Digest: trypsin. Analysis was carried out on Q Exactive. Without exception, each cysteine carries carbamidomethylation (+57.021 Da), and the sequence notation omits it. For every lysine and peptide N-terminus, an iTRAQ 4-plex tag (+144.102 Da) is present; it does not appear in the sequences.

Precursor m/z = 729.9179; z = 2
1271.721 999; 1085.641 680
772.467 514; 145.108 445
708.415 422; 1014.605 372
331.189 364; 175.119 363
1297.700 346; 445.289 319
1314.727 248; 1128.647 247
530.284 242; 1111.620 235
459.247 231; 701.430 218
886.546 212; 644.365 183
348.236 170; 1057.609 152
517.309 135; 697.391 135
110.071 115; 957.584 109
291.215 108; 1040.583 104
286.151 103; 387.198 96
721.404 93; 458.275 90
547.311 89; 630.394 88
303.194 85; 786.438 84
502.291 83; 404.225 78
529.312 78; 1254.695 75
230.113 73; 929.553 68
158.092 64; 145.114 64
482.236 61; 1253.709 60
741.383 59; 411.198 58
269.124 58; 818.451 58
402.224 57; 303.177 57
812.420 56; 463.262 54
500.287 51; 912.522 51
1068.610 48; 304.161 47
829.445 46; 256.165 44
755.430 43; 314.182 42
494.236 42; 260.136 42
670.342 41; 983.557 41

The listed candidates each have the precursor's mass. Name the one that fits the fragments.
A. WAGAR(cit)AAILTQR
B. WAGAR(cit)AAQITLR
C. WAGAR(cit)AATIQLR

A fits best. Series b and y, matched ions: 16 for A, 13 for B and 13 for C.

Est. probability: 90%
Peak assignments: 145.108 [intact tag], 158.092 [y1-NH3], 175.119 [y1], 230.113 [int TQ], 256.165 [int AAI], 286.151 [y2-NH3], 303.177 [y2], 303.194 [a1], 331.189 [b1], 387.198 [y3-NH3], 402.224 [b2], 404.225 [y3], 459.247 [b3], 500.287 [y4-NH3], 502.291 [a4], 517.309 [y4], 529.312 [y10^2], 530.284 [b4], 630.394 [y5], 670.342 [b5-NH3], 701.430 [y6], 721.404 [parent-NH3^2], 741.383 [b6-NH3], 772.467 [y7], 812.420 [b7-NH3], 829.445 [b7], 912.522 [y8-NH3], 929.553 [y8], 983.557 [y9-NH3], 1040.583 [y10-NH3], 1057.609 [y10], 1111.620 [y11-NH3], 1128.647 [y11]